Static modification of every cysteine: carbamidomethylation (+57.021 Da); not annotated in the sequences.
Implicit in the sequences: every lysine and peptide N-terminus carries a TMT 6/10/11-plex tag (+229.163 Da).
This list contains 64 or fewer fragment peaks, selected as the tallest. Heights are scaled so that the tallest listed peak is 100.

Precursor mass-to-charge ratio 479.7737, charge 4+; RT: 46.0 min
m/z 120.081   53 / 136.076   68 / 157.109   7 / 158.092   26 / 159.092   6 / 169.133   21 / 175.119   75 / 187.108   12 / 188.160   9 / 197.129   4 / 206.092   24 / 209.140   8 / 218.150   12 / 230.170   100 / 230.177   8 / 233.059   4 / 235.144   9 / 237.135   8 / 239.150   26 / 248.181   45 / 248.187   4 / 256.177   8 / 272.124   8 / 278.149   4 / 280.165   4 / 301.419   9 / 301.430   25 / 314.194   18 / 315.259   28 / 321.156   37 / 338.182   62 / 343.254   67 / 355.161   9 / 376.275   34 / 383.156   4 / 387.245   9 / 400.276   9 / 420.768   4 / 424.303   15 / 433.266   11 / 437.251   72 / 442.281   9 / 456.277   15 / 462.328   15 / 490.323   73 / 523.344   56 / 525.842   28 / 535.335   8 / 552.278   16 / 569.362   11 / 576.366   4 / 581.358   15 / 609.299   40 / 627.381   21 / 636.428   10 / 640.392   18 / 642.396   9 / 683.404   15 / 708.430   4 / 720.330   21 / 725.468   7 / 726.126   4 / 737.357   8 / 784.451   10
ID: LFHVRPVTQGDVYR
Confidence in the match: secure, 99%
Mods: only the fixed ones | Formula: C85[13C]4H139N24[15N]O22 | Matched intensity: 64% | Species: Mus musculus | Residues whose order the peaks leave open: V4-T8
Matched peaks:
ion	m/z
immonium F	120.081
immonium Y	136.076
y1-H2O	157.109
y1-NH3	158.092
int. PV-CO	169.133
y1	175.119
int. PV	197.129
int. HV-CO	209.140
cleaved tag	230.170
int. HV	237.135
int. VR	256.177
int. GDV	272.124
b3++	314.194
a1	315.259
y2-NH3	321.156
y2	338.182
b1	343.254
b5-NH3++	433.266
y3	437.251
a2	462.328
b2	490.323
y4	552.278
b8-H2O++	581.358
y5	609.299
b3	627.381
y6-NH3	720.330
y6	737.357

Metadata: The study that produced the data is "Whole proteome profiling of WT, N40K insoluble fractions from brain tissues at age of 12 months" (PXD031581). Sample: Mus musculus. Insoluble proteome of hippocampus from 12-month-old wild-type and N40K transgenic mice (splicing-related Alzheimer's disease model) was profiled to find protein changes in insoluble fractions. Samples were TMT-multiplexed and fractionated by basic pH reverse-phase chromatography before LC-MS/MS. Recorded for this sample: run type: fraction series; material: hippocampus; time: 12 months of age; extract: RIPA-insoluble fraction (8 M urea, 2% SDS); tmt mix: wild type and N40K transgenic; fraction: 30. Digestion protease: trypsin. Instrument used: Q Exactive HF. Fragmentation used: HCD.